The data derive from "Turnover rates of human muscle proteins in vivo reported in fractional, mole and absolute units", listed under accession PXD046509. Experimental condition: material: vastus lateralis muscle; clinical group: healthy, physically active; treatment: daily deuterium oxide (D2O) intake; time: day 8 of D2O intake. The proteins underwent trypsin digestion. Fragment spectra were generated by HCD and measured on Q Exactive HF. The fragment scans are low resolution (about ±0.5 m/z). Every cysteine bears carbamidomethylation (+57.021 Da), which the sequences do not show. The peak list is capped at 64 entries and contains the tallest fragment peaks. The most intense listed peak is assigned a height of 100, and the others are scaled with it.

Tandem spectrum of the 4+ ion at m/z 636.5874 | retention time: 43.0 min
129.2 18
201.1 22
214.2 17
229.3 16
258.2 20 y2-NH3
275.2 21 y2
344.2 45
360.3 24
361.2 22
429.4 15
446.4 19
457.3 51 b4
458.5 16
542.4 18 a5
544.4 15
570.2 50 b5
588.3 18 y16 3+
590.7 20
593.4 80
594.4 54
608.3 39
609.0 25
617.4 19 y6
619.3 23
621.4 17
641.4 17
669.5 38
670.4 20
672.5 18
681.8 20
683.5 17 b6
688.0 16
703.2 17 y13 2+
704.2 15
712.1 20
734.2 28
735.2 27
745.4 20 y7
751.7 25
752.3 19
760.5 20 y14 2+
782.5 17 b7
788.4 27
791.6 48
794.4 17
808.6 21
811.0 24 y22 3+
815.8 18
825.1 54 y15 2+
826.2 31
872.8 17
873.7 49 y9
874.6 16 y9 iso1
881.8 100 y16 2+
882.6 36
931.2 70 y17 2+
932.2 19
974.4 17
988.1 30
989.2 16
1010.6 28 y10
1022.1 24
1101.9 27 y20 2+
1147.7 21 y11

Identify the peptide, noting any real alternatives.
LPMDLLVLEDEKHHGAQSAALQK
Reliability: 99%

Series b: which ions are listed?
b4, b5, b6 and b7.

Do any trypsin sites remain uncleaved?
1 missed: after K12.

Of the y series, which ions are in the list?
y2, y6, y7, y9, y10, y11, y13, y14, y15, y16, y17, y20 and y22.

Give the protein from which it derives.
Ankyrin repeat domain-containing protein 2 (ANKRD2, Q9GZV1), residues 66 to 88.